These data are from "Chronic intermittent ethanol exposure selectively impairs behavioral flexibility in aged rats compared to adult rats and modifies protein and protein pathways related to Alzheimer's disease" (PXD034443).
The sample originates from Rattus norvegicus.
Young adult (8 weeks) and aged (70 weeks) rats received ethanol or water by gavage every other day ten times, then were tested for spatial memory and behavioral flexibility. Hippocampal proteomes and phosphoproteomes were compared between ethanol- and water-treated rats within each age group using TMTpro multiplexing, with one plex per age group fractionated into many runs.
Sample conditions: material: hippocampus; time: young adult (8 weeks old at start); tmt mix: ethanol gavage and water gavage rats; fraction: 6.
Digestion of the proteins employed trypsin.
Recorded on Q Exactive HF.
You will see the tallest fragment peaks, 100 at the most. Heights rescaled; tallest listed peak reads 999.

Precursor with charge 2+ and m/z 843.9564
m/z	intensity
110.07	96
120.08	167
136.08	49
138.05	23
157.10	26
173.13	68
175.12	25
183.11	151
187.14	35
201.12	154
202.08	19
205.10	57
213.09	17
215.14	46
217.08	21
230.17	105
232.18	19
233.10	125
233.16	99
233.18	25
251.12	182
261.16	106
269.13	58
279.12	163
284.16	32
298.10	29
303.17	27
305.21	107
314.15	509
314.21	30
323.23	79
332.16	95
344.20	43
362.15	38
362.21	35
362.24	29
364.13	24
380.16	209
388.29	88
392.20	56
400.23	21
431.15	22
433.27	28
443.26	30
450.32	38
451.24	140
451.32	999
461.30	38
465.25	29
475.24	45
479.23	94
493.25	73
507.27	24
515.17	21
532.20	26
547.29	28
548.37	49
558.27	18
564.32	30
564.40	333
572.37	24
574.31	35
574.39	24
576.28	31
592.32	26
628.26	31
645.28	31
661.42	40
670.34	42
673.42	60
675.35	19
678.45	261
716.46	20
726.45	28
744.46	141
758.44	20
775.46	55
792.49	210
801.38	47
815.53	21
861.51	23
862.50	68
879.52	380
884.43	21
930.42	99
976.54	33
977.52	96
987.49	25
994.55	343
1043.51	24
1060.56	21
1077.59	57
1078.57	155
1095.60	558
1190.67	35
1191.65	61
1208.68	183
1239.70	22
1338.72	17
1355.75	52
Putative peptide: VTMFLTDSNNIK[TMTpro], probability 99%
Modified residues: a TMTpro tag on K12 | Monoisotopic mass: 1685.8983 Da | Precursor error: -0.0 ppm | Bonds covered: 10 of 11 | Species: Rattus norvegicus | Precursor neutral mass: 1685.898 Da | Residues whose order the peaks leave open: V1-T2
Fragment ions: {"y1": 451.32, "y7": 1095.60, "b3-H2O": 314.15, "y5": 879.52, "y6": 994.55, "y2": 564.40, "y3": 678.45, "y4": 792.49, "TMF internal": 380.16, "y8": 1208.68, "MF-CO internal": 251.12, "immonium F": 120.08, "MF internal": 279.12, "y7-NH3": 1078.57, "b2": 201.12, "b2-H2O": 183.11, "a4": 451.24, "TM internal": 233.10, "tag ion": 305.21, "FL internal": 261.16, "FL-CO internal": 233.16, "y6-NH3": 977.52, "b3": 332.16, "b4": 479.23, "TMFL internal": 493.25, "a2": 173.13, "y5-NH3": 862.50, "y8-NH3": 1191.65, "y7-H2O": 1077.59, "TM-CO internal": 205.10, "MFL internal": 392.20, "y4-NH3": 775.46, "y9": 1355.75, "LT internal": 215.14, "FLT-H2O internal": 344.20, "y3-NH3": 661.42, "TMF-H2O internal": 362.15, "y8-H2O": 1190.67, "LT-CO internal": 187.14, "FLT internal": 362.21, "b5-H2O": 574.31, "y6-H2O": 976.54, "a5": 564.32, "b5": 592.32, "y5-H2O": 861.51, "DSNN internal": 431.15, "TD internal": 217.08, "b6-H2O": 675.35, "SN internal": 202.08, "y9-NH3": 1338.72}